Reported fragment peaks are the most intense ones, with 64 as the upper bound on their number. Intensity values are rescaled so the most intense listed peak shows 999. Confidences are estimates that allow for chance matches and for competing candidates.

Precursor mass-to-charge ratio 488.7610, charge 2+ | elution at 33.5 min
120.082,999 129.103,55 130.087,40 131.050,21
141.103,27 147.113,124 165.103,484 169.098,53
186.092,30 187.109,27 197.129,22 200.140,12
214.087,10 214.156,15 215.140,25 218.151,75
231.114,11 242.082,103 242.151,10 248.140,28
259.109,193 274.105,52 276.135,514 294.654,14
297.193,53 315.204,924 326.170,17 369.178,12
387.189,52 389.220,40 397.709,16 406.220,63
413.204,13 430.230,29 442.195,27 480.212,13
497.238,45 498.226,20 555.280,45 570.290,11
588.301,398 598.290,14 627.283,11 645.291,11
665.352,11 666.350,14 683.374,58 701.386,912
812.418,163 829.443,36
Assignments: 147.113: y1 +K; 218.151: y2 +A; 315.204: y3 +P; 430.230: y4 +D; 588.301: y6 +TG; 294.654: y6 2+; 701.386: y7 +L; 829.443: y8 +Q; 276.135: b2 +FQ; 389.220: b3 +L; 129.103: y1-H2O; 130.087: y1-NH3; 200.140: y2-H2O; 297.193: y3-H2O; 413.204: y4-NH3; 570.290: y6-H2O; 683.374: y7-H2O; 812.418: y8-NH3; 406.220: y8-H2O 2+; 259.109: b2-NH3; 645.291: b6-NH3; 248.140: a2; 141.103: internal PA-CO; 169.098: internal PA; 197.129: internal LT-H2O; 214.156: internal QL-CO; 215.140: internal LT; 242.151: internal QL; 274.105: internal TGD; 387.189: internal LTGD; 120.082: immonium F
Candidate: FQLTGDPAK (almost certain, 99%)
Mass error: +5.0 ppm; Protein: Sialic acid-binding Ig-like lectin 10 (SIGLEC10, Q96LC7); Organism: Homo sapiens

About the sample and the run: Material from Homo sapiens was analysed. Enzymatic digestion was performed using trypsin. Fragmentation technique: HCD.